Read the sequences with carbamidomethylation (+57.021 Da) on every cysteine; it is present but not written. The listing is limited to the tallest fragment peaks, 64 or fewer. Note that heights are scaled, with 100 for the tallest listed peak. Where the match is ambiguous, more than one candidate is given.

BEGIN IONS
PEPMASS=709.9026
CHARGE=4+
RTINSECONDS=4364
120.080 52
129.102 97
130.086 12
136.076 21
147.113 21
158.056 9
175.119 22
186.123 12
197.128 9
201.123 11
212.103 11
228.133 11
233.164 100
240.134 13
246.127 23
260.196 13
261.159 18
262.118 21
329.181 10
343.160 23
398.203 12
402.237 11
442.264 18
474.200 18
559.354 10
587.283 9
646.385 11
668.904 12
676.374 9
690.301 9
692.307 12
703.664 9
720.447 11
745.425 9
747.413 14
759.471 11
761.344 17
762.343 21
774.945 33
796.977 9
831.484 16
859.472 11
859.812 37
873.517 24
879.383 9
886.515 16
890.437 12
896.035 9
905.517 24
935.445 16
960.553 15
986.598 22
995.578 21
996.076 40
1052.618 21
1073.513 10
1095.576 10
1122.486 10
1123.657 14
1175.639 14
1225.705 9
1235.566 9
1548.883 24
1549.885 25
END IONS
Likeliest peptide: IFGGLDMLAEKLPNLTHLNLSGNKLK
How sure: confident, 99%
PTMs: none
Formula: C128H214N34O36S
Theoretical neutral mass: 2835.5681 Da
Source protein: Acidic leucine-rich nuclear phosphoprotein 32 family member B (ANP32B, Q92688)
Position in protein: 76-101
Taxon: Homo sapiens
Order taken from the database: I1-F2, G3-D6, M7-L8, A9-K11, P13-T16, G22-K24
What each peak is:
147.113,y1
260.196,y2
559.354,y5
646.385,y6
759.471,y7
873.517,y8
986.598,y9
1123.657,y10
1548.883,y14
774.945,y14^2
831.484,y15^2
995.578,y18^2
745.425,y20^3
859.472,y24^3
261.159,b2
129.102,y1-H2O
130.086,y1-NH3
233.164,a2
228.133,internal GGL
262.118,internal FGG
329.181,internal AEK
343.160,internal GGLD
442.264,internal LAEK
676.374,internal PNLTHL
120.080,imm F
996.076,y18^2+i
1549.885,y14+i

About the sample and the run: This sample is of Homo sapiens origin. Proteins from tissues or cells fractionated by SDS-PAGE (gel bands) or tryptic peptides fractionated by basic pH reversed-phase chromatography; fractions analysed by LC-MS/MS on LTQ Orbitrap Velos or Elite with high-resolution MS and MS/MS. The sample: clinical group: histologically normal; time: adult; material: natural killer cells; extract: basic reversed-phase peptide fractionation; method: basic reversed-phase fractionation, LTQ Orbitrap Elite; fraction: 15. The digestion used trypsin. The fragmentation method was HCD.